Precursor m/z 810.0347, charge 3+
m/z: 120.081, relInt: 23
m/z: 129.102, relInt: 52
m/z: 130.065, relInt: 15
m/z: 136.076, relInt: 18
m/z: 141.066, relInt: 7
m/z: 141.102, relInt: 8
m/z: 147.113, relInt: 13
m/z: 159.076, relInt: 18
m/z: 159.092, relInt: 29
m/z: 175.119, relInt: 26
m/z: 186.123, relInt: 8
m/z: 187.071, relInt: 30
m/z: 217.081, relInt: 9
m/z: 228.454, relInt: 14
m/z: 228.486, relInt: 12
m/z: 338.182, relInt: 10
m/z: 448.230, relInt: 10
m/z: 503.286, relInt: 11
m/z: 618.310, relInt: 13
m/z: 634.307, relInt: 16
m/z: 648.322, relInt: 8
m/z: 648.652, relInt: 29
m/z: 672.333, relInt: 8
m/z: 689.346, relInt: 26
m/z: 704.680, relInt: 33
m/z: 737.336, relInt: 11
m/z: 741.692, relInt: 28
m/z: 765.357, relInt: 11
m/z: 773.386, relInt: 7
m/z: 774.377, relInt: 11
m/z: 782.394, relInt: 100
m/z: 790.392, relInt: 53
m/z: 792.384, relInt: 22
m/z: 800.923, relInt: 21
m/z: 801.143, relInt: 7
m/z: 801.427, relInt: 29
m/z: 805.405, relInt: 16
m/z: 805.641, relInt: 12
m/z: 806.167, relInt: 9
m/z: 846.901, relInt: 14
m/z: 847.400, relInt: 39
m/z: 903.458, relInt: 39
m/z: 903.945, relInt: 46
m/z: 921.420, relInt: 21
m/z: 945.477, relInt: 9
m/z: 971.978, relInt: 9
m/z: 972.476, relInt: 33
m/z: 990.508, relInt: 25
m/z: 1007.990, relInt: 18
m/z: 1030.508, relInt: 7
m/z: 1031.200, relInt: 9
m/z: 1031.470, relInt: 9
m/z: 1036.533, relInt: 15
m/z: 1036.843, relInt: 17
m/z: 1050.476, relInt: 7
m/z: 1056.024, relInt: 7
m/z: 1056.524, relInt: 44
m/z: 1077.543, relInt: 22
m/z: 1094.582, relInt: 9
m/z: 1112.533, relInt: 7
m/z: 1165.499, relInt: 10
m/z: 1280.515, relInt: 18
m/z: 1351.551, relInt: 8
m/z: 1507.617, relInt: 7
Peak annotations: {"129.102": "y1-18", "136.076": "imm. Y", "147.113": "y1", "159.092": "imm. W", "448.230": "b4", "503.286": "y4", "618.310": "y5", "634.307": "b5", "689.346": "y6", "774.377": "b7-18", "790.392": "y7", "792.384": "b7", "921.420": "b8", "990.508": "y9", "1050.476": "b9", "1077.543": "y10", "1165.499": "b10", "1280.515": "b11", "1351.551": "b12", "1507.617": "b14-18"}
Sequences that fit:
1. GRYAWASEEDDASSLTADNLEK	0.99
Chemical formula: C102H154N28O41; Theoretical neutral mass: 2427.0826 Da; Precursor mass error: -0.1 ppm; Explained intensity: 32%; Bond coverage: 14 of 21; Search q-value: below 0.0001; Source protein: Isoform 2 of Centrosomal protein of 131 kDa (CEP131, Q9UPN4-2); Organism: Homo sapiens; Precursor neutral mass: 2427.082 Da; Order not shown by the fragments: G1-A4, A6-S7, S14-L15, N19-E21

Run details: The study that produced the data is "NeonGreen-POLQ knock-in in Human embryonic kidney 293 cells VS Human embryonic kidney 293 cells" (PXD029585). The origin of the sample is Homo sapiens. Sample conditions: strain: HEK-293T; material: nuclear extract; extract: mNeonGreen-Trap immunoprecipitation. Proteolysis: trypsin. Peptides were fragmented with HCD and the spectra were recorded on Orbitrap Exploris 480.